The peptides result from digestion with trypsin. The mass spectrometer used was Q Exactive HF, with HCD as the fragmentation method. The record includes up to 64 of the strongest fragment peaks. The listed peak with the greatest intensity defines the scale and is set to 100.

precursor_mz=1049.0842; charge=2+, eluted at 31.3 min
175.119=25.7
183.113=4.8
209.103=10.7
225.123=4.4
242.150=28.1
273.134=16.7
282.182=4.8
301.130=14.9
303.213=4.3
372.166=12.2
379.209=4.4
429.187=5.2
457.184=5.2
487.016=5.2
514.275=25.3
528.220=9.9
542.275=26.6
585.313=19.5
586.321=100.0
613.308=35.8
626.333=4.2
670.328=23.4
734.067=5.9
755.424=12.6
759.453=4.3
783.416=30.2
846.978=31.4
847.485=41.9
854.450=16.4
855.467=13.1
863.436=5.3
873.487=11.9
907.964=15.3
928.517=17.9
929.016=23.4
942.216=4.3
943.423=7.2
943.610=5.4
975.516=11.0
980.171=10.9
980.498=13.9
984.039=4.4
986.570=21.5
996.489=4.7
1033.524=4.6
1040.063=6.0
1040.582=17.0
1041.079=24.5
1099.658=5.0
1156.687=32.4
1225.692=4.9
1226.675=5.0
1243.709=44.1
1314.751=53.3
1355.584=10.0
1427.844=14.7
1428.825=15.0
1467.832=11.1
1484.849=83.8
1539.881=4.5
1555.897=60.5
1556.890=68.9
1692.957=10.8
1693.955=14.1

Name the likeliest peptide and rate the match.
{"LQYHAGLASGLLNQQSLKR": "very strong"}

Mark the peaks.
175.119 → y1
303.213 → y2
759.453 → y6
873.487 → y7
986.570 → y8
1099.658 → y9
1156.687 → y10
1243.709 → y11
1314.751 → y12
1427.844 → y13
1484.849 → y14
1555.897 → y15
1692.957 → y16
846.978 → y16²⁺
928.517 → y17²⁺
242.150 → b2
542.275 → b4
613.308 → b5
670.328 → b6
783.416 → b7
854.450 → b8
855.467 → y7-H2O
1225.692 → y11-H2O
1226.675 → y11-NH3
1467.832 → y14-NH3
984.039 → y18-NH3²⁺
225.123 → b2-NH3
980.498 → b10-H2O
514.275 → a4
585.313 → a5
755.424 → a7
1040.063 → precursor-H2O²⁺
1040.582 → precursor-NH3²⁺
209.103 → int. HA
273.134 → int. YH-CO
301.130 → int. YH
372.166 → int. YHA
379.209 → int. HAGL
429.187 → int. QYH
847.485 → y16²⁺+i
929.016 → y17²⁺+i
1041.079 → precursor-NH3²⁺+i
1556.890 → y15+i
1693.955 → y16+i

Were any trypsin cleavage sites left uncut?
1, after K18.

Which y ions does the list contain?
y1, y2, y6, y7, y8, y9, y10, y11, y12, y13, y14, y15, y16 and y17.

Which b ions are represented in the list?
b2, b4, b5, b6, b7 and b8.

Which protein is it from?
Mediator of RNA polymerase II transcription subunit 27 (MED27, Q6P2C8), residues 117 to 135.